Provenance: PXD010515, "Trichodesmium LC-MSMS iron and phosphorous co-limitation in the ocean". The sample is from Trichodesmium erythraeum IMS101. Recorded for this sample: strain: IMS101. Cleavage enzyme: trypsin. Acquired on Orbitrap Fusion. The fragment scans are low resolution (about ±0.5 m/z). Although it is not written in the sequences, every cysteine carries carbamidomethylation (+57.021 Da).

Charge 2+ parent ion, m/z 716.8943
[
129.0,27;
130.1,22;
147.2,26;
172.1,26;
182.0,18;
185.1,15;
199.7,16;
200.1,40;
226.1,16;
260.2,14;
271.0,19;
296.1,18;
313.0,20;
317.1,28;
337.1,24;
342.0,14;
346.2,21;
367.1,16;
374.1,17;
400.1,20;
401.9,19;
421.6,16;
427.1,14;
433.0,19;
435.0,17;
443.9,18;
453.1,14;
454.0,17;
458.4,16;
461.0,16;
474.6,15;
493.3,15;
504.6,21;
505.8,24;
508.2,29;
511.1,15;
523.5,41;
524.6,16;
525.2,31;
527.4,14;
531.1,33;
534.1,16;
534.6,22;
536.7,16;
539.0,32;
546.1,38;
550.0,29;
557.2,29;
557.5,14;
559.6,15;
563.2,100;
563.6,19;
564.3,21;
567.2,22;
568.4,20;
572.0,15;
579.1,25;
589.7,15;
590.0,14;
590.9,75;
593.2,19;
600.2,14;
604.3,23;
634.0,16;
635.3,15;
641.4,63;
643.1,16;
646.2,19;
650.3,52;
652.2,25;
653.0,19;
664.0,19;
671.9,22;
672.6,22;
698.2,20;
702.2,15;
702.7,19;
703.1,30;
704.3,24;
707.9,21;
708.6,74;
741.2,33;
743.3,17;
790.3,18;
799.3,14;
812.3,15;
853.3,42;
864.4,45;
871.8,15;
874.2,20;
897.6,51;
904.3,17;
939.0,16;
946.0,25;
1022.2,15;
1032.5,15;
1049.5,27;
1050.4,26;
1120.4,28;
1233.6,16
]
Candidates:
- QAIAGQTLSPVGYK (confidence 99%)
Elemental formula: C64H105N17O20; Intensity explained: 20%; Bond coverage: 7 of 13; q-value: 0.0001; From protein: Dolichol-phosphate mannosyltransferase (Tery_3784, Q10Y43); Position in protein: 203-216; Observed mass: 1431.774 Da
Fragment annotation: y1 147.2 | y5 563.2 | y6 650.3 | y8 864.4 | y10 1049.5 | y10++ 525.2 | y12 1233.6 | b2 200.1 | b3 313.0 | y1-H2O 129.0 | y10-NH3 1032.5 | b2-H2O 182.0 | b3-NH3 296.1 | y3 or b4-NH3 367.1 | precursor-H2O++ 707.9